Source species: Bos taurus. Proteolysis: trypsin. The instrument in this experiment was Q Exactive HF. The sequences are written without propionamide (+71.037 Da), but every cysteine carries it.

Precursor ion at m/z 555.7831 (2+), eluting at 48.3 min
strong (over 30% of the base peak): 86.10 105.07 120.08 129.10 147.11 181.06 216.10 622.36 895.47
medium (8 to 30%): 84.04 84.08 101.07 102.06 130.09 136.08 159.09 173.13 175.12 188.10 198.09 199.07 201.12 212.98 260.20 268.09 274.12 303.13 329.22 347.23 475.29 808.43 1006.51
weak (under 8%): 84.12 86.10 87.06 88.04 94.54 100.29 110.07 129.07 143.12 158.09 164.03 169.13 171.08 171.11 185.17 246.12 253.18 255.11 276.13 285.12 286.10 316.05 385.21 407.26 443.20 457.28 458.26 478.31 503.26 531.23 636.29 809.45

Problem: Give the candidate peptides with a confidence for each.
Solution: SQSWFQSLK
Estimated probability: 99%

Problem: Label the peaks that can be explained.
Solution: 147.11 -> y1, 260.20 -> y2, 347.23 -> y3, 475.29 -> y4, 622.36 -> y5, 808.43 -> y6, 895.47 -> y7, 216.10 -> b2, 303.13 -> b3, 129.10 -> y1-H2O, 130.09 -> y1-NH3, 329.22 -> y3-H2O, 457.28 -> y4-H2O, 458.26 -> y4-NH3, 1006.51 -> y8-NH3, 503.26 -> y8-H2O^2, 198.09 -> b2-H2O, 199.07 -> b2-NH3, 285.12 -> b3-H2O, 286.10 -> b3-NH3, 188.10 -> a2, 173.13 -> int SL-CO, 201.12 -> int SL, 246.12 -> int SW-CO, 274.12 -> int SW, 276.13 -> int FQ, 84.04 -> imm Q-NH3, 84.08 -> imm K-NH3, 86.10 -> imm L/I, 101.07 -> imm Q, 120.08 -> imm F, 159.09 -> imm W

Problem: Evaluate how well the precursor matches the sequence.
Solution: The expected m/z is 555.7826, making the error +1.0 ppm.

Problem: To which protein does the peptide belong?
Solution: Family with sequence similarity 185 member A (FAM185A, A0AAA9RT10), residues 374 to 382.

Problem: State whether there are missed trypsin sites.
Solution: None were missed.